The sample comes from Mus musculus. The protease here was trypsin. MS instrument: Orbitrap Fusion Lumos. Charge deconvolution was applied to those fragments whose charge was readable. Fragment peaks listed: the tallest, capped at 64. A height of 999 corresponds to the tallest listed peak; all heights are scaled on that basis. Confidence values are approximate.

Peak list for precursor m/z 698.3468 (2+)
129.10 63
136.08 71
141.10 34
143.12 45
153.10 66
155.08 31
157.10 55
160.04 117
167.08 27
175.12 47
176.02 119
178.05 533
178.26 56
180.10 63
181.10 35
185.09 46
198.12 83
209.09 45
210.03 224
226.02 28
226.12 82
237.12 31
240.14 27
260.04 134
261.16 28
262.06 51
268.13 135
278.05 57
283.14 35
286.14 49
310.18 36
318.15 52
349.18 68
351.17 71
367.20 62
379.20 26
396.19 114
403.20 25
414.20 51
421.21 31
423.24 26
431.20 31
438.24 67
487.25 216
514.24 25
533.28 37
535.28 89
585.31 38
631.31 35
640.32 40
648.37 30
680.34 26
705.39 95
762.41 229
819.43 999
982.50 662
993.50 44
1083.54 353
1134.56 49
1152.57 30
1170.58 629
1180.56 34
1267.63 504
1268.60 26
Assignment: [Carbamidomethyl]-APSTYGGGLSVSSR (prob. 80%)
Precursor neutral mass: 1394.679 Da
Marked peaks:
129.10 63 n/a
136.08 71 Imm-Y
141.10 34 n/a
143.12 45 n/a
153.10 66 n/a
155.08 31 n/a
157.10 55 int PS-CO
160.04 117 n/a
167.08 27 int PS-H2O
175.12 47 y(1)
176.02 119 n/a
178.05 533 n/a
178.26 56 n/a
180.10 63 n/a
181.10 35 n/a
185.09 46 int PS
198.12 83 a(2)
209.09 45 n/a
210.03 224 n/a
226.02 28 n/a
226.12 82 b(2)
237.12 31 n/a
240.14 27 n/a
260.04 134 n/a
261.16 28 n/a
262.06 51 n/a
268.13 135 int PST-H2O
278.05 57 n/a
283.14 35 n/a
286.14 49 int PST
310.18 36 n/a
318.15 52 n/a
349.18 68 y(3)
351.17 71 n/a
367.20 62 n/a
379.20 26 n/a
396.19 114 b(4)-H2O
403.20 25 n/a
414.20 51 b(4)
421.21 31 n/a
423.24 26 n/a
431.20 31 n/a
438.24 67 n/a
487.25 216 n/a
514.24 25 n/a
533.28 37 n/a
535.28 89 y(5)
585.31 38 n/a
631.31 35 n/a
640.32 40 n/a
648.37 30 y(6)
680.34 26 n/a
705.39 95 y(7)
762.41 229 y(8)
819.43 999 y(9)
982.50 662 y(10)
993.50 44 n/a
1083.54 353 y(11)
1134.56 49 n/a
1152.57 30 y(12)-H2O
1170.58 629 y(12)
1180.56 34 n/a
1267.63 504 y(13)
1268.60 26 n/a